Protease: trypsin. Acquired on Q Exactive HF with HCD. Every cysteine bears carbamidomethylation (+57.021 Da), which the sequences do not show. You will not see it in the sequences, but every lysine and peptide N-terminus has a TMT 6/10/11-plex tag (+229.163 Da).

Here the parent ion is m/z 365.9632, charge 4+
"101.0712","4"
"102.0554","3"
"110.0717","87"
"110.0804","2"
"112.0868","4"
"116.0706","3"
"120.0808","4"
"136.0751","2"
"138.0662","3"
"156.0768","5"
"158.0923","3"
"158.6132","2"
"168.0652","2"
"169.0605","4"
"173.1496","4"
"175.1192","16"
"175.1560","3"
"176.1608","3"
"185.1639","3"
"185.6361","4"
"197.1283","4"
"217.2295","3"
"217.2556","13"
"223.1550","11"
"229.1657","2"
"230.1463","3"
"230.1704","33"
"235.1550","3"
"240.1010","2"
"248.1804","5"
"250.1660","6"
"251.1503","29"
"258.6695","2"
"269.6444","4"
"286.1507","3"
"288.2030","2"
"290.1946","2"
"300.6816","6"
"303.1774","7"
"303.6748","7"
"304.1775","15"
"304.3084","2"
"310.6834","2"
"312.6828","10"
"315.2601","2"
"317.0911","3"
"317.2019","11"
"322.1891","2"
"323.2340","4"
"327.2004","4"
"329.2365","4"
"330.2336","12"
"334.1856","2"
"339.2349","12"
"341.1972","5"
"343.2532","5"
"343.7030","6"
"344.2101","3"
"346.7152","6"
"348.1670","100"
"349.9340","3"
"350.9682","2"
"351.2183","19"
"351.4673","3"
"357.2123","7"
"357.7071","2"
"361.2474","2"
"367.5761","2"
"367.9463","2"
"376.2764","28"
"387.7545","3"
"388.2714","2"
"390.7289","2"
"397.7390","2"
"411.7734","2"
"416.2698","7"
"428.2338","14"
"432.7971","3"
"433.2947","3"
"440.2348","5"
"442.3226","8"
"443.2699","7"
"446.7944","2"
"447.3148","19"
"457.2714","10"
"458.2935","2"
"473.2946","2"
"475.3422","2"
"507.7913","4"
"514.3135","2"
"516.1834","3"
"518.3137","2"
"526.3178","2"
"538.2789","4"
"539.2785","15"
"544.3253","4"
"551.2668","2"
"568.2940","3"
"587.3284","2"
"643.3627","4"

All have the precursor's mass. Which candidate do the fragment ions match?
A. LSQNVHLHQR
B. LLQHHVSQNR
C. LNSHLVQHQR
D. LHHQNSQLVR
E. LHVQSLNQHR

The answer is LNSHLVQHQR, option C.

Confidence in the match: secure
Ions assigned: 101.07 is Imm-Q | 110.07 is Imm-H | 112.09 is Imm-R-17 | 158.09 is y1-17 | 175.12 is y1 | 230.17 is cleaved tag | 286.15 is y2-17 | 303.18 is y2 | 315.26 is a1 | 334.19 is y5^2 | 341.20 is b4^2 | 343.25 is b1 | 390.73 is y6^2 | 397.74 is b5^2 | 440.23 is y3 | 526.32 is b3-18 | 544.33 is b3 | 551.27 is y4-17 | 568.29 is y4